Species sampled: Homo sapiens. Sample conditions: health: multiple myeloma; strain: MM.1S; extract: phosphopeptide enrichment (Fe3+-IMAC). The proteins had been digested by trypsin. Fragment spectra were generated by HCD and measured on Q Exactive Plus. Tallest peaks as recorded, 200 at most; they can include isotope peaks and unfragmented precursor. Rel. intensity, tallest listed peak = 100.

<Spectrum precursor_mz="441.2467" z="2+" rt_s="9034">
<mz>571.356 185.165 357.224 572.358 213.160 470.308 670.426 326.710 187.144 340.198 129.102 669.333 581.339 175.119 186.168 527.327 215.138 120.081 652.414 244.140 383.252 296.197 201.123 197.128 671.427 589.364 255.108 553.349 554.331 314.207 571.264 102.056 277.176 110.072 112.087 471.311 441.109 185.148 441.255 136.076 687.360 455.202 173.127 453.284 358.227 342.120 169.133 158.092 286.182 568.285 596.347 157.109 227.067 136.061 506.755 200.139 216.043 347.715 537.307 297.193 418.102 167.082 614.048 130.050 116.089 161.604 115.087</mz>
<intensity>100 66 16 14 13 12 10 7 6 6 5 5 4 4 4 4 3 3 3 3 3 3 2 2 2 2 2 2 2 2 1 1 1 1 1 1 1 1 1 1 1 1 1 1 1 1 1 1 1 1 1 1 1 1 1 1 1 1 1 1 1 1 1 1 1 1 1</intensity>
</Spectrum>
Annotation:
571.356	y5-H3PO4
185.165	a2
357.224	y3-H3PO4
572.358	y5-H3PO4 13C
213.160	b2
470.308	y4-H3PO4
670.426	y6-H3PO4
187.144	internal TL-CO
669.333	y5
175.119	y1
186.168	a2 13C
215.138	internal TL
244.140	y2-H3PO4
296.197	b3-H2O
201.123	internal VT
197.128	internal TL-H2O
671.427	y6-H3PO4 13C
314.207	b3
112.087	immonium R-NH3
471.311	y4-H3PO4 13C
455.202	y3
173.127	internal VT-CO
358.227	y3-H3PO4 13C
342.120	y2
158.092	y1-NH3
286.182	y5-H3PO4(2+)
568.285	y4
157.109	y1-H2O
Proposed peptide: LVTLLS[Phospho]R (high) or LVTLIS[Phospho]R (very low)
PTMs: phosphorylation on S6 | Molecular formula: C36H69N10O13P | Mass error: +0.6 ppm | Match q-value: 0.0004 | Measured neutral mass: 880.479 Da | Residues whose order the peaks leave open: L1-V2